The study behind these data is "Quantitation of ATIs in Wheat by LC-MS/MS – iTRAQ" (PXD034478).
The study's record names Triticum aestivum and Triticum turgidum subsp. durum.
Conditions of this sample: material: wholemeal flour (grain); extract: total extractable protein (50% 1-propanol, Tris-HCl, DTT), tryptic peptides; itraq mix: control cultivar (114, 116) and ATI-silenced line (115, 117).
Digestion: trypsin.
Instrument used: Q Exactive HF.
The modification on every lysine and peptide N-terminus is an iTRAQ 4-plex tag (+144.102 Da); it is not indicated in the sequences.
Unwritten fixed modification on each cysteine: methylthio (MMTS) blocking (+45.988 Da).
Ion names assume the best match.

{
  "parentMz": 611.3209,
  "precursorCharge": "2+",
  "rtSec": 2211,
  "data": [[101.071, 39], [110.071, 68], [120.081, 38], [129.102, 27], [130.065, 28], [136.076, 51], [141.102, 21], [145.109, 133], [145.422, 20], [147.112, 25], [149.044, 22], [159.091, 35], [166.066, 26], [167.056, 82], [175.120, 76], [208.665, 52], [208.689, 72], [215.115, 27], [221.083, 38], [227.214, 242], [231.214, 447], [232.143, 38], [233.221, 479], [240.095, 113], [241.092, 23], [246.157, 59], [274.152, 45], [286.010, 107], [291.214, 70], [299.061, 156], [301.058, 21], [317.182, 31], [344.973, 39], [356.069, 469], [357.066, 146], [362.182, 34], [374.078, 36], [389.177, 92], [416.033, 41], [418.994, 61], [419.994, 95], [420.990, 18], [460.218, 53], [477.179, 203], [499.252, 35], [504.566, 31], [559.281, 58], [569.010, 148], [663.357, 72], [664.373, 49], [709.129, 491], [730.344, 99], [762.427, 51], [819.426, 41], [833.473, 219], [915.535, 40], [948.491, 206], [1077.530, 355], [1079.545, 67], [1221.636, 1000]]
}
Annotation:
mz,ion
120.08,F immonium
145.11,tag ion
175.12,y1
215.12,y2-NH3
232.14,y2
246.16,a1
274.15,b1
362.18,y3-NH3
389.18,b2
460.22,b3
559.28,b4
663.36,y6
730.34,b6
762.43,y7
833.47,y8
948.49,y9
1221.64,precursor
Candidate sequences:
1. EDAVGNIFGR [0.99]
PTMs: only the fixed ones; Calculated monoisotopic mass: 1220.6271 Da; Error: +0.1 ppm; Share of listed intensity explained: 33%; Bond coverage: 7 of 9; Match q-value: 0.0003; Neutral mass: 1220.627 Da